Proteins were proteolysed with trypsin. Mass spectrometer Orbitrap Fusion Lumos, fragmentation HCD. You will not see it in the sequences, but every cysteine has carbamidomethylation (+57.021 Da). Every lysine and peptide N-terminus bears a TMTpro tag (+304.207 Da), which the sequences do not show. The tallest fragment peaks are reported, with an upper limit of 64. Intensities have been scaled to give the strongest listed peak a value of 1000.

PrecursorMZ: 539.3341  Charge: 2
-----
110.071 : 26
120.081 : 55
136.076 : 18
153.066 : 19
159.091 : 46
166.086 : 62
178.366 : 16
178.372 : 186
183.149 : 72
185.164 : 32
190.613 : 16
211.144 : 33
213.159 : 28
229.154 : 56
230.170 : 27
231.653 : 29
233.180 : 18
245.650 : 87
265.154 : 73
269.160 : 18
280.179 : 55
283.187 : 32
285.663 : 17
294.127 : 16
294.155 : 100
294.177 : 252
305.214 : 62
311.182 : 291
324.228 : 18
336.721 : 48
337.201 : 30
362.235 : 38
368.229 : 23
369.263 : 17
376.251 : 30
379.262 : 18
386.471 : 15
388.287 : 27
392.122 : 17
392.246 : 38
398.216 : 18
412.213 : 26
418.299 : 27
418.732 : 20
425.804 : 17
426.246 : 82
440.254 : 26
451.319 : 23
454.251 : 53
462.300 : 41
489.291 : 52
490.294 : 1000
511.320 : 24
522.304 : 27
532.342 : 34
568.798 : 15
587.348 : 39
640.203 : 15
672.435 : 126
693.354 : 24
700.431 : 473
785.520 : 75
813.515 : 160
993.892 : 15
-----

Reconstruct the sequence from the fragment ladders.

Charge 2+ and m/z 539.3341 put the neutral mass of the precursor at 1076.654 Da.

b ions, from the N-terminus, starting at a proton (1.007):
b1 362.235: +361.228 = G with the terminal +304.21
b2 490.294: +128.059 = Q
b3 587.348: +97.054 = P
b4 700.431: +113.083 = L/I
b5 813.515: +113.084 = L/I
Step from the last b ion to MH+ less water: 246.14 = a mass that would fit F + V

What the steps support is GQPLL<246.14>; they leave the rest open. Each L may be isoleucine.

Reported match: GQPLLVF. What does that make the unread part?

The gap of 246.14 is VF, calculated 246.137.
Peptide mass: 1076.655 Da (calculated).

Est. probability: 0.98
Fragment assignments:
Imm-F: 120.081
y1: 166.086
internal PL-CO: 183.149
internal LV-CO: 185.164
internal PL: 211.144
internal LV: 213.159
y2: 265.154
intact tag: 305.214
internal PLL: 324.228
b1: 362.235
a2: 462.300
b2: 490.294
b3: 587.348
a4: 672.435
b4: 700.431
a5: 785.520
b5: 813.515